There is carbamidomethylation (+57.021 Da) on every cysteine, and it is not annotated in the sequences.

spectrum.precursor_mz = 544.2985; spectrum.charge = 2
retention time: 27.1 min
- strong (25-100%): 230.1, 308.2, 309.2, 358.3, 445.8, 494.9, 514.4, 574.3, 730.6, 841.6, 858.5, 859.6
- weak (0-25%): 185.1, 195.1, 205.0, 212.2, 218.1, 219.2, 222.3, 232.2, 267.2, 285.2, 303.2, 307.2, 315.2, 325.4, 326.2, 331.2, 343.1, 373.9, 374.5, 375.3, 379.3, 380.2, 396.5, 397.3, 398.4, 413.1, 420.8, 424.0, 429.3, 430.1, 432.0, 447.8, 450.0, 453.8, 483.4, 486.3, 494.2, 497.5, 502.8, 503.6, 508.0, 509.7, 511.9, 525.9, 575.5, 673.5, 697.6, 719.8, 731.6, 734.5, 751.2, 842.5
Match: TKQGVAEAAGR - 99%
Chemical formula: C44H78N16O16
Bonds covered: 7 of 10
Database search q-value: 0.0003
Protein: Alpha-synuclein (SNCA, Q3T0G8)
Protein positions: 22-32
Protein's organism: Bos taurus
Neutral mass: 1086.582 Da
Stretches of unproven order: T1-K2, A6-E7, G10-R11
Ion assignments:
212.2,b2-18
230.1,b2
232.2,y2
285.2,y3-18
303.2,y3
358.3,b3
374.5,y4
397.3,b4-18
486.3,y5-17 or a5
497.5,b5-17
514.4,b5
574.3,y6
575.5,y6 isotope
673.5,y7
697.6,b7-17
730.6,y8
731.6,y8 isotope
858.5,y9
859.6,y9 isotope

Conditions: This one is from Bos taurus. Sample conditions: material: brain cortex; health: healthy; treatment: aged (16-24 years). Digestion of the proteins employed trypsin. The measurements used LTQ Orbitrap as the mass spectrometer and CID for fragmentation. Fragments were measured at unit resolution, so match them within 0.5 m/z.